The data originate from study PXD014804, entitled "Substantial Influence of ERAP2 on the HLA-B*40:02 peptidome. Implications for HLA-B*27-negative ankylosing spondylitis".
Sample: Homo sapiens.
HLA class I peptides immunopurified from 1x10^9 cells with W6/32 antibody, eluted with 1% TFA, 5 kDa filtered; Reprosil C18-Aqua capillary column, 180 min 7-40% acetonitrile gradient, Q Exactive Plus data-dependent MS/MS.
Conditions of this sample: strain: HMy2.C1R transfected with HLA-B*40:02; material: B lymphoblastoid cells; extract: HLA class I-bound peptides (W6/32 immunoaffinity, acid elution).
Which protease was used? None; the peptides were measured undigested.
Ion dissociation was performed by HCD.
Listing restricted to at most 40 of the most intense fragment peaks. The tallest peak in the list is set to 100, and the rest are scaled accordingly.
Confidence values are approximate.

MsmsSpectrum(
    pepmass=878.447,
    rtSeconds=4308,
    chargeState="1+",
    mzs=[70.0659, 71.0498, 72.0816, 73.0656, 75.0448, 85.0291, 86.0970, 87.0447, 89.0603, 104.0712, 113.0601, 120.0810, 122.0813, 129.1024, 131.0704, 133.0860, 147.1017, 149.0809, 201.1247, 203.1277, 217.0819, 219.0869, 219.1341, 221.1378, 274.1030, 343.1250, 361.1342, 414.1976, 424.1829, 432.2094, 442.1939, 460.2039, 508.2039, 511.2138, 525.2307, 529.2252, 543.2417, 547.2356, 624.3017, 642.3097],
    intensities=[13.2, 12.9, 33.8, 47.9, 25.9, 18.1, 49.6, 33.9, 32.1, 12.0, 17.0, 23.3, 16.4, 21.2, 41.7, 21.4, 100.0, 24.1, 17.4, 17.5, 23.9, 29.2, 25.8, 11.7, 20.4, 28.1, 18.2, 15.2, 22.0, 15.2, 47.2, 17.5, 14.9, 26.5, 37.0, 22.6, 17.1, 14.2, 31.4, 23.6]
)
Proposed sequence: SEGSVSLSL
Reliability: almost certain, 99%
Chemical formula: C36H63N9O16; Calculated mass: 877.4393 Da; Intensity explained: 34%; Bonds covered: 6 of 8; Protein: RNA exonuclease 4 (REXO4, Q9GZR2); Organism: Homo sapiens; Measured neutral mass: 877.440 Da
Identified fragments:
219.1341: y2
217.0819: b2
274.1030: b3
361.1342: b4
460.2039: b5
547.2356: b6
201.1247: y2-18
343.1250: b4-18
442.1939: b5-18
529.2252: b6-18
642.3097: b7-18
432.2094: a5
72.0816: immonium V
86.0970: immonium L/I